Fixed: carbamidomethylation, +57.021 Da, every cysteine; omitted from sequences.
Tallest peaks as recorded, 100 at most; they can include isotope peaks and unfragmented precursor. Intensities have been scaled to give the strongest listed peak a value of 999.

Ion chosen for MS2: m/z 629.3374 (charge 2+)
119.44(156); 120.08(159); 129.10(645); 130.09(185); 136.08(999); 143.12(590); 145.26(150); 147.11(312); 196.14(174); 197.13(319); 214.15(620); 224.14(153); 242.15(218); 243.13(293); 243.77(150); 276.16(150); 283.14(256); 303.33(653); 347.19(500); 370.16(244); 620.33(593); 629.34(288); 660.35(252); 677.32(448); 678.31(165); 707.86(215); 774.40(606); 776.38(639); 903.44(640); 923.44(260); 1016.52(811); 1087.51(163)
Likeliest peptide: QLLENAEIAEK
Confidence: secure
Lower-ranked matches: none
Mods: none
Formula: C54H92N14O20
Calculated mass: 1256.6612 Da
Error: -0.8 ppm
Explained intensity: 52%
Observed mass: 1256.660 Da
Peaks accounted for: 129.10 y1-H2O, 130.09 y1-NH3, 147.11 y1, 214.15 a2, 224.14 b2-H2O, 242.15 b2, 243.13 LE internal, 276.16 y2, 347.19 y3, 620.33 precursor-H2O²⁺, 629.34 precursor²⁺, 660.35 y6, 774.40 y7, 903.44 y8, 1016.52 y9

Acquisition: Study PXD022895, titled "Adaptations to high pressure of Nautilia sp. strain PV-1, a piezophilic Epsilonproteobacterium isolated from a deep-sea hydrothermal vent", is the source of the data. The analysed material came from Nautilia sp. PV-1. Protease for the digest: trypsin. Spectrometer: Q Exactive HF.